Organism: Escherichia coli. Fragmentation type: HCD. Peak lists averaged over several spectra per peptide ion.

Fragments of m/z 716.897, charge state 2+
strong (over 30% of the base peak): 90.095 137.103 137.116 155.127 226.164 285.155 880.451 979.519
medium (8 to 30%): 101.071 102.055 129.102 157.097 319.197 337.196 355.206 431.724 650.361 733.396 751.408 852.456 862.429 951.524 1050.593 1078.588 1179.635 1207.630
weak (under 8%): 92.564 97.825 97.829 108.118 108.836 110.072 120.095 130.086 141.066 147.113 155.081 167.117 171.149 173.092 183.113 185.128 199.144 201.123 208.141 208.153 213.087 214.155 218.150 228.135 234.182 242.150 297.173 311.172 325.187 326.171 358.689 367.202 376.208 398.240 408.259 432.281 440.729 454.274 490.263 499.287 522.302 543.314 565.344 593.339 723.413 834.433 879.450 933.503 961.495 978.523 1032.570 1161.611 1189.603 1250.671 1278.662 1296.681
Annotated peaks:
| m/z | ion |
|---|---|
| 880.451 | b8 |
| 137.116 | y1-18 |
| 979.519 | b9 |
| 226.164 | y2 |
| 155.127 | y1 |
| 337.196 | y3-18 |
| 1050.593 | a10 |
| 1207.630 | b11 |
| 1179.635 | a11 |
| 102.055 | E immonium |
| 431.724 | b8-18^2+ |
| 852.456 | a8 |
| 101.071 | Q immonium |
| 951.524 | a9 |
| 1078.588 | b10 |
| 751.408 | b7 |
| 733.396 | b7-18 |
| 355.206 | y3 |
| 650.361 | b6 |
| 208.153 | y2-18 |
| 454.274 | y4 |
| 367.202 | b7-18^2+ |
| 522.302 | b4 |
| 1250.671 | a12 |
| 593.339 | b5 |
| 242.150 | int(IQ) |
| 1278.662 | b12 |
| 408.259 | b3 |
| 440.729 | b8^2+ |
| 376.208 | b7^2+ |
| 723.413 | a7 |
| 199.144 | int(VV) |
| 171.149 | int(VV-28) |
| 214.155 | int(IQ-28) |
| 490.263 | b9^2+ |
| 565.344 | a5 |
Likeliest peptide: R[+10.0083]IQNAGTEVVEAK[+8.0142]
Posterior probability: 99%
Other candidates: -
Mods: a heavy SILAC label on R1 and a heavy SILAC label on K13; Intensity explained: 68%; Cleavages seen: 10 of 12; Protein's organism: Escherichia coli